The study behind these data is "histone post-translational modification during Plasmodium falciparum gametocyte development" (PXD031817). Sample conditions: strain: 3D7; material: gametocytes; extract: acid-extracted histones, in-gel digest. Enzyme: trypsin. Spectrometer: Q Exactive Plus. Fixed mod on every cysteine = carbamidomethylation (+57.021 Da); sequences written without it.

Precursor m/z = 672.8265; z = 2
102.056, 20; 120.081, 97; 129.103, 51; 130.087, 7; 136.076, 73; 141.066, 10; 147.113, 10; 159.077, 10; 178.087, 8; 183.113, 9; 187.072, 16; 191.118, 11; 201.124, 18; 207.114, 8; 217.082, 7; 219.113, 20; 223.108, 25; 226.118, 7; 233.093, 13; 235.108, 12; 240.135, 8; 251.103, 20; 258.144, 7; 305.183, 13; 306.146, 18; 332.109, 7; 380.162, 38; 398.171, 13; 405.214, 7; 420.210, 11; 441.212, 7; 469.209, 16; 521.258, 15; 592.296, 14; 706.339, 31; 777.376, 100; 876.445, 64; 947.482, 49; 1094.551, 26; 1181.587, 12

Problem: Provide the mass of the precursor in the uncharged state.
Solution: Applying (m/z − 1.00728) × 2 yields 1343.638 Da.

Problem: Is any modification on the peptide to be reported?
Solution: Nope.

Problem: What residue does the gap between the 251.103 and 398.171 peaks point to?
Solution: Measured gap 147.068 versus residue mass 147.068: a match to phenylalanine (F).

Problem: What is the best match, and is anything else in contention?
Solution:
* YSFAVANATDSAK: confident, 99%

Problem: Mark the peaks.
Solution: immonium F = 120.081, y1-H2O = 129.103, y1-NH3 = 130.087, immonium Y = 136.076, SA-H2O internal = 141.066, y1 = 147.113, SA internal = 159.077, FA-CO internal = 191.118, y2-NH3 = 201.124, SF-CO internal = 207.114, TD internal = 217.082, FA internal = 219.113, a2 = 223.108, b2-H2O = 233.093, SF internal = 235.108, b2 = 251.103, y3 = 305.183, SFA internal = 306.146, b3-H2O = 380.162, b3 = 398.171, SFAV internal = 405.214, y4 = 420.210, a4 = 441.212, b4 = 469.209, y5 = 521.258, y6 = 592.296, y7 = 706.339, y8 = 777.376, y9 = 876.445, y10 = 947.482, y11 = 1094.551, y12 = 1181.587

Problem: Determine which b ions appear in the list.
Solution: b2, b3 and b4.

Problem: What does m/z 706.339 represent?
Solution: The peak at m/z 706.339 comes from y7, that is, the last 7 residues (NATDSAK), charge 1+.

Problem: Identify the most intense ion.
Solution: At m/z 777.376 the ion is y8, which denotes the last 8 residues (ANATDSAK), charge 1+.

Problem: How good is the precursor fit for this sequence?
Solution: Calculated m/z 672.8251 implies an error of +2.0 ppm.